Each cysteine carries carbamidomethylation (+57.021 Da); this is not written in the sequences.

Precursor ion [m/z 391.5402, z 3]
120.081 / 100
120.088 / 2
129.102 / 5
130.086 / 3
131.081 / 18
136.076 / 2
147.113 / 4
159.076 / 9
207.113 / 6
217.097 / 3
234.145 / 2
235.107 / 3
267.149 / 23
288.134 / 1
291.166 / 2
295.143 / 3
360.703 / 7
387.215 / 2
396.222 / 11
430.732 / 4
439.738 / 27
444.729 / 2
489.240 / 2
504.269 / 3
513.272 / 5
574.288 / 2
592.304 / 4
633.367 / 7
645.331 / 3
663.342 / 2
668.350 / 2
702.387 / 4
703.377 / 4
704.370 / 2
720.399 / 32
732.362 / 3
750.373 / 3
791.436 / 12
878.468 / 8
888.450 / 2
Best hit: FFSASSRVGSK
Est. probability: 0.99
Competing matches: none
Molecular formula: C52H81N15O16; Monoisotopic mass: 1171.5986 Da; Precursor mass error: +0.2 ppm; Intensity explained: 91%
Peak labels: 147.113 y1; 234.145 y2; 291.166 y3; 633.367 y6; 720.399 y7; 360.703 y7++; 791.436 y8; 396.222 y8++; 878.468 y9; 439.738 y9++; 513.272 y10++; 295.143 b2; 129.102 y1-H2O; 130.086 y1-NH3; 702.387 y7-H2O; 703.377 y7-NH3; 387.215 y8-H2O++; 430.732 y9-H2O++; 504.269 y10-H2O++; 267.149 a2; 131.081 internal SA-CO; 159.076 internal SA; 207.113 internal FS-CO; 217.097 internal FS-H2O; 235.107 internal FS; 120.081 immonium F; 704.370 y7-NH3 M+1

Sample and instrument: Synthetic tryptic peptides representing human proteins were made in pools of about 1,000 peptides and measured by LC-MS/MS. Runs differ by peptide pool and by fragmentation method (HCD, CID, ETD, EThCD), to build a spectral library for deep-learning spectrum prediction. Sample conditions: run type: standard; material: synthetic tryptic peptide pool. These are HCD spectra acquired on Orbitrap Fusion ETD. Sample: chemically synthesised peptides.